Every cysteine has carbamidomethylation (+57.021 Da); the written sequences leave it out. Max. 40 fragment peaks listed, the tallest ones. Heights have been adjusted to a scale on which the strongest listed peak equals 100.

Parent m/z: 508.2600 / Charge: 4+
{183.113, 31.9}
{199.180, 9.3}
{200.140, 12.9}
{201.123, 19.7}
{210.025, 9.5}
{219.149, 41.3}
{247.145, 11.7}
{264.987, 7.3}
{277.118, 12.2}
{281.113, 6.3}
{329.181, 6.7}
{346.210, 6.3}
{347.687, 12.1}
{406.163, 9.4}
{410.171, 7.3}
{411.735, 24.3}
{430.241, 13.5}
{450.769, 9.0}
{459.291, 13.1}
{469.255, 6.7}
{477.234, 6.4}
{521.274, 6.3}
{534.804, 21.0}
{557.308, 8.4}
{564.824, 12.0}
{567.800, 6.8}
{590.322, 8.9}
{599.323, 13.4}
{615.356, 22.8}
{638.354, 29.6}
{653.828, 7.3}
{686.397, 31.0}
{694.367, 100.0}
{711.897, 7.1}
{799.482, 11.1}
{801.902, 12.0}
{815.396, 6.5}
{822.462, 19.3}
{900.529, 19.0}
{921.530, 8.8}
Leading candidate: EVAKFEEEFVKPQFFR (probable)
Elemental formula: C97H140N22O26 | Calculated mass: 2029.0309 Da | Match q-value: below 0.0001 | Stretches of unproven order: E1-K4, F5-E7, P12-Q13, F14-R16
Peak identities: int(AK) (200.14); a2 (201.12); int(FV-CO) (219.15); int(FV) (247.15); int(FE) (277.12); y5++ (347.69); int(FEE) (406.16); y6++ (411.74); y3 (469.26); y8++ (534.80); b5-H2O (557.31); y9-H2O++ (590.32); y9++ (599.32); y5 (694.37); y12++ (801.90); b7-H2O (815.40); y6 (822.46); y7 (921.53)

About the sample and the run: Species: Caenorhabditis elegans. Sample conditions: material: whole worms; extract: tryptic digest of worm lysate. The protease here was trypsin. The mass spectrometer was Q Exactive.